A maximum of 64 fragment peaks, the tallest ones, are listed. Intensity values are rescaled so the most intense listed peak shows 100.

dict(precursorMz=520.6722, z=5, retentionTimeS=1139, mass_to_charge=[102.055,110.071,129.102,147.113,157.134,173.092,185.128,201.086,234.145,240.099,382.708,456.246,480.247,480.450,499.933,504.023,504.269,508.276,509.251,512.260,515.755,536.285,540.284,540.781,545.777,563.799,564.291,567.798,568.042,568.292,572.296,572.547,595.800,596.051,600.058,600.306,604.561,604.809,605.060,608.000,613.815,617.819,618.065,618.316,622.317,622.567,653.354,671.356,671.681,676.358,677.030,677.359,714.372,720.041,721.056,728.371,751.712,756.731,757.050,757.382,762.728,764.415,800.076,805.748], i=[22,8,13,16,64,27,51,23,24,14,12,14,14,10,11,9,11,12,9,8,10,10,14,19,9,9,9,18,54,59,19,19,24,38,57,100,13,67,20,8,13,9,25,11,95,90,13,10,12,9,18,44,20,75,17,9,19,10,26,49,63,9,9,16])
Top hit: LAEQEAHYAVRQQRARTEVESK (90%)
Mods: none | Chemical formula: C109H179N37O37 | Theoretical neutral mass: 2598.3263 Da | Cleavages seen: 7 of 21 | Organism: Homo sapiens | Order not shown by the fragments: L1-A2, H7-E20
Labelled peaks:
immonium E: 102.06
immonium H: 110.07
y1-H2O: 129.10
y1: 147.11
a2: 157.13
y3-H2O++: 173.09
b2: 185.13
y2: 234.15
y16+++: 653.35
y17+++: 677.03
y18+++: 720.04
y19+++: 762.73
y20+++: 805.75

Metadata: Derived from Homo sapiens. enzyme=trypsin. Spectra were acquired by HCD fragmentation.